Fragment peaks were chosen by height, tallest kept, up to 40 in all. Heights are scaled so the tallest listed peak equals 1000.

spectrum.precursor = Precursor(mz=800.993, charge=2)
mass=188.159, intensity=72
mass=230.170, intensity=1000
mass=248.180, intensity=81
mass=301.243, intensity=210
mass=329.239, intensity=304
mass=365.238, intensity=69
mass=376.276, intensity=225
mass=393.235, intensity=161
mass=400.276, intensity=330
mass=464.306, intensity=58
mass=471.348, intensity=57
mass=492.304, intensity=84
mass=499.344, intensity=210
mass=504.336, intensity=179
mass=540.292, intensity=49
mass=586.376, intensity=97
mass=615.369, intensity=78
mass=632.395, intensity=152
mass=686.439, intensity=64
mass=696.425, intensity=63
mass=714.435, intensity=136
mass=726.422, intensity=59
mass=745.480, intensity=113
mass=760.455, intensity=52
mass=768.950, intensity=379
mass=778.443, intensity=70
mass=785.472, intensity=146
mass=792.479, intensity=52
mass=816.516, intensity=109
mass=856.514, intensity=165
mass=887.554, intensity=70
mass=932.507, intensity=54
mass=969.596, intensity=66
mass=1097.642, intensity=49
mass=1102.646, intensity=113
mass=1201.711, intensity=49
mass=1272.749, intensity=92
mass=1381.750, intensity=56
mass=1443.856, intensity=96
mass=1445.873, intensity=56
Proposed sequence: [TMT6plex]-VAVSQAALQQK[TMT6plex] - near certain
Modifications: a TMT 6/10/11-plex tag on the N-terminus and a TMT 6/10/11-plex tag on K11
Formula: C65[13C]8H127N17[15N]2O20
Calculated mass: 1599.9714 Da
From protein: Protein WWC2 (Wwc2, Q6NXJ0)
Identified fragments:
376.276 y1 +K[TMT6plex]
504.336 y2 +Q
632.395 y3 +Q
745.480 y4 +L
816.516 y5 +A
887.554 y6 +A
1102.646 y8 +SQ
1201.711 y9 +V
1272.749 y10 +A
329.239 b1 +[TMT6plex]-V
400.276 b2 +A
499.344 b3 +V
586.376 b4 +S
714.435 b5 +Q
785.472 b6 +A
856.514 b7 +A
969.596 b8 +L
615.369 y3-NH3
696.425 b5-H2O
301.243 a1
471.348 a3
686.439 a5
792.479 p-NH3^2
230.170 tag ion

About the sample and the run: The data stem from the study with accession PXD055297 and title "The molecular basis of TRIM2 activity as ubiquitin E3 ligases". Organisms in this study: Homo sapiens and Mus musculus. The sample: method: TMT isobaric labelling, high pH reversed-phase fractionation, nanoLC-MS/MS DDA; fraction: fraction 3. Proteins were digested with trypsin. Precursor fragmentation: HCD.